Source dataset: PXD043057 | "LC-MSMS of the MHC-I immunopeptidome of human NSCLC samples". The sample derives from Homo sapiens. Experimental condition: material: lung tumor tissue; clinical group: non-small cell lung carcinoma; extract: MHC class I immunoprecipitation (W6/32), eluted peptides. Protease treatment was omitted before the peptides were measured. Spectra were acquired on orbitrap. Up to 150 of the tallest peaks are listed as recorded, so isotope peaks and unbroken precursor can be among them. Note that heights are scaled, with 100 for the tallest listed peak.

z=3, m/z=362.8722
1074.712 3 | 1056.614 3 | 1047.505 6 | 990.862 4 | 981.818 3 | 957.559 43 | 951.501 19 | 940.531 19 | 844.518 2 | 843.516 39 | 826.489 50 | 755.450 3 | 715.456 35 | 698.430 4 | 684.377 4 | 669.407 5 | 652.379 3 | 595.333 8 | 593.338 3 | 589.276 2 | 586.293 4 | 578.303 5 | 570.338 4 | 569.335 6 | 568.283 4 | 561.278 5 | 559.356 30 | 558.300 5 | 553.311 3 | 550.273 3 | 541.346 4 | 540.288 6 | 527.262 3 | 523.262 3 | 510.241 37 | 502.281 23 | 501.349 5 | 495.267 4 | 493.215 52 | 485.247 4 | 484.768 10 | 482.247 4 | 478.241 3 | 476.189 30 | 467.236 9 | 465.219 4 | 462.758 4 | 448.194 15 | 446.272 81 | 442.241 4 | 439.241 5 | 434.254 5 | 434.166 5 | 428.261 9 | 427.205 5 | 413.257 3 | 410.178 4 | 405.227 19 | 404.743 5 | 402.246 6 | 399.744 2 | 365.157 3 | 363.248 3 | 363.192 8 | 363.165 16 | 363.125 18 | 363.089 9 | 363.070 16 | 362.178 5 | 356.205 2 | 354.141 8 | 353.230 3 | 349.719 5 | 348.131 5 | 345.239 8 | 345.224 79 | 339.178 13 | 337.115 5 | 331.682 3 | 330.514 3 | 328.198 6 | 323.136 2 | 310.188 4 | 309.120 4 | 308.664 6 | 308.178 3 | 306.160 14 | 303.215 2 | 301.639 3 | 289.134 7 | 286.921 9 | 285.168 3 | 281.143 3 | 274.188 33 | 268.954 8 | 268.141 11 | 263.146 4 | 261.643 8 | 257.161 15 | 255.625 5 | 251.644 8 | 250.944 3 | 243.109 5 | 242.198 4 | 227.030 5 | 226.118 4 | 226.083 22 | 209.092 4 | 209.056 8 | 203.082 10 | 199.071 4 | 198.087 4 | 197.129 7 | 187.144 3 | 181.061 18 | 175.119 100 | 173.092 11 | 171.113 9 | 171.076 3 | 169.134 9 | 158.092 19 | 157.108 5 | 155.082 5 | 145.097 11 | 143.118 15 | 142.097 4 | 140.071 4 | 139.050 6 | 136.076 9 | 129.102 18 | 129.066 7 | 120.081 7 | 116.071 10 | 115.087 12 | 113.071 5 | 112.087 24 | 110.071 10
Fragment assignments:
y1 +R 175.119
y2 +V 274.188
y3 +A 345.224
y4 +T 446.272
y5 +I 559.356
y6 +R 715.456
y7 +Q 843.516
y8 +N 957.559
y1-18 157.108
y1-17 158.092
y2-17 257.161
y3-17 328.198
y4-18 428.261
y5-18 541.346
y6-17 698.430
y6-17^2+ 349.719
y7-17 826.489
y7-18^2+ 413.257
y8-17 940.531
b2-18 226.083
b3-18 354.141
b4-18 510.241
b4-18^2+ 255.625
internal AV-28 143.118
internal TA-28 145.097
internal TA-18 155.082
internal AV 171.113
internal TA 173.092
internal NQ 243.109
internal QR 285.168
imm(R-17) 112.087
y7 13C 844.518
Call: ENQRITAVR
P(correct): 99%
Next best: none found
Mods: none
Chemical formula: C44H79N17O15
Cleavages seen: 8 of 8
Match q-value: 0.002
From protein: Cleavage stimulation factor subunit 3 (CSTF3, Q12996)
Position in protein: 161-169
Measured neutral mass: 1085.595 Da
Order taken from the database: none